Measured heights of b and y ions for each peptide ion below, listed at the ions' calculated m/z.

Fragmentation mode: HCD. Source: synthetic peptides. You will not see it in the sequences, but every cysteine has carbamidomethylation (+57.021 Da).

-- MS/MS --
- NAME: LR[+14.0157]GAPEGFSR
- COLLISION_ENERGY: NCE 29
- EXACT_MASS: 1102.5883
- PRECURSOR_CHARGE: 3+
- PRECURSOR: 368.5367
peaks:
175.12/0.11 y1
205.11/0.03 y3 2+
206.64/0.05 b4 2+
255.16/0.25 b5 2+
262.15/0.26 y2
284.21/0.02 b2
319.68/0.01 b6 2+
341.23/0.12 b3
346.67/0.05 y6 2+
409.22/0.13 y3
412.27/1.00 b4
466.24/0.74 y4
595.28/0.23 y5
638.36/0.06 b6
692.34/0.02 y6
695.38/0.06 b7

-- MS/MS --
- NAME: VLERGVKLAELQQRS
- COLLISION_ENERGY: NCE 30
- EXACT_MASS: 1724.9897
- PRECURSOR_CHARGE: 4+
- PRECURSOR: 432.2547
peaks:
106.05/0.12 y1
213.16/0.13 b2
259.64/0.02 y4 2+
262.15/0.15 y2
316.18/0.02 y5 2+
390.21/1.00 y3
391.75/0.02 b7 2+
416.22/0.02 y7 2+
448.29/0.07 b8 2+
462.27/0.04 y12 3+
483.81/0.07 b9 2+
498.30/0.03 b4
505.29/0.27 y13 3+
518.27/0.72 y4
542.98/0.56 y14 3+
548.33/0.24 b10 2+
555.32/0.19 b5
604.87/0.09 b11 2+
631.35/0.22 y5
654.39/0.23 b6
760.39/0.11 y6
782.49/0.07 b7
831.43/0.09 y7
895.57/0.02 b8
944.52/0.02 y8

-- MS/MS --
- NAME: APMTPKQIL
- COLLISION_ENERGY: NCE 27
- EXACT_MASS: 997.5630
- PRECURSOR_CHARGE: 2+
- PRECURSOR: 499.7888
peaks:
132.10/0.72 y1
169.10/0.47 b2
245.19/0.35 y2
300.14/0.13 b3
377.70/0.12 b7 2+
401.19/0.25 b4
434.24/0.16 b8 2+
464.27/1.00 y8 2+
501.34/0.10 y4
598.39/0.76 y5
626.33/0.26 b6
699.44/0.61 y6
754.39/0.79 b7
830.48/0.47 y7
867.48/0.53 b8

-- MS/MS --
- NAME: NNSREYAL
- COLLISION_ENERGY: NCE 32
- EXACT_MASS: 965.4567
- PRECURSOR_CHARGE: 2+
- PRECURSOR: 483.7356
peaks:
132.10/1.00 y1
203.14/0.42 y2
229.09/0.10 b2
301.14/0.06 b5 2+
382.67/0.04 b6 2+
472.23/0.12 b4
601.27/0.60 b5
651.35/0.10 y5
738.38/0.45 y6
764.33/0.78 b6
835.37/0.82 b7
852.42/0.19 y7

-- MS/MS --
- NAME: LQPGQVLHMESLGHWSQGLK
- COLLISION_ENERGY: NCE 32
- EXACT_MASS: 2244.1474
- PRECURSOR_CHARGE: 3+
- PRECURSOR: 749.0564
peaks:
147.11/0.11 y1
242.15/0.52 b2
260.20/0.03 y2
317.22/0.07 y3
396.22/0.02 b4
428.23/0.04 y7 2+
437.25/0.02 b8 2+
445.28/0.05 y4
456.74/0.03 y8 2+
532.31/0.17 y5
686.84/0.05 y12 2+
718.39/0.19 y6
755.37/0.16 y13 2+
764.39/0.03 b14 2+
811.91/0.14 y14 2+
855.45/0.06 y7
861.44/0.06 y15 2+
912.47/0.16 y8
925.47/0.04 y16 2+
953.98/0.15 y17 2+
1002.51/1.00 y18 2+
1025.55/0.04 y9
1112.58/0.10 y10
1241.63/0.13 y11
1372.67/0.15 y12
1509.73/0.16 y13
1622.81/0.06 y14

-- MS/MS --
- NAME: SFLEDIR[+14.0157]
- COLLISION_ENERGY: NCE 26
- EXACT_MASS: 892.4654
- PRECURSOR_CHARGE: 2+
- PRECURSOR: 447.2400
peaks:
189.13/0.04 y1
235.11/0.41 b2
302.22/0.43 y2
330.19/0.08 y5 2+
348.19/0.04 b3
403.72/0.02 y6 2+
417.25/0.15 y3
546.29/0.45 y4
659.37/1.00 y5
806.44/0.01 y6

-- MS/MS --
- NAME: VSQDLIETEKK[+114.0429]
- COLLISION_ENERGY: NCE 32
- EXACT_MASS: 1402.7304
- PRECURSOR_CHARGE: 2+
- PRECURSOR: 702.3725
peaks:
187.11/0.11 b2
261.16/0.25 y1
315.17/0.03 b3
389.25/0.49 y2
430.19/0.33 b4
518.29/0.20 y3
543.28/0.17 b5
572.30/0.04 b10 2+
609.32/0.02 y9 2+
619.34/0.59 y4
652.84/0.02 y10 2+
656.36/0.04 b6
748.38/1.00 y5
861.47/0.99 y6
974.55/0.34 y7
1089.58/0.51 y8
1217.64/0.06 y9
1304.67/0.10 y10

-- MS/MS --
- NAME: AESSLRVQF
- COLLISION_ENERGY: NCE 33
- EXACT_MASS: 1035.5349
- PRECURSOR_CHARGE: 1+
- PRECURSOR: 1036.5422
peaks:
201.09/0.09 b2
288.12/0.07 b3
294.14/0.06 y2
375.15/0.11 b4
488.24/0.12 b5
549.31/0.07 y4
644.34/0.47 b6
662.40/0.12 y5
743.40/0.17 b7
749.43/0.09 y6
836.46/1.00 y7
871.46/0.34 b8